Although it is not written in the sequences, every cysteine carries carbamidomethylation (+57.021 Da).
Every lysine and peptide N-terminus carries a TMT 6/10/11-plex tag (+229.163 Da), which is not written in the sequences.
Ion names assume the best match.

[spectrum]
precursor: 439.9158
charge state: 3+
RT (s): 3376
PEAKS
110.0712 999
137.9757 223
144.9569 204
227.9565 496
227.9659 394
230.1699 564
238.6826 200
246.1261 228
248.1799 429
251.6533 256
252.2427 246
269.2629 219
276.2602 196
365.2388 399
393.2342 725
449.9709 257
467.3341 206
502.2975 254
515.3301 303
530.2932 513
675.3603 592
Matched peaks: {"y4": 515.3301, "y5 +C": 675.3603, "b1 +Y": 393.2342, "b2 +H": 530.2932, "a1": 365.2388, "a2": 502.2975, "imm. H": 110.0712, "whole tag": 230.1699}
Proposed peptides: {"YHLCLQVR": "near certain, 98%"}
Elemental formula: C56[13C]4H97N16[15N]O14S
Error: +2.2 ppm
Bonds covered: 4 of 7
Precursor neutral mass: 1316.726 Da
Stretches of unproven order: L5-R8

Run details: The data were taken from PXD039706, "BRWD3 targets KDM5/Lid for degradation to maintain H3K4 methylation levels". Taxon: Drosophila melanogaster. enzyme=trypsin. Fragmentation: HCD; instrument: Orbitrap Fusion.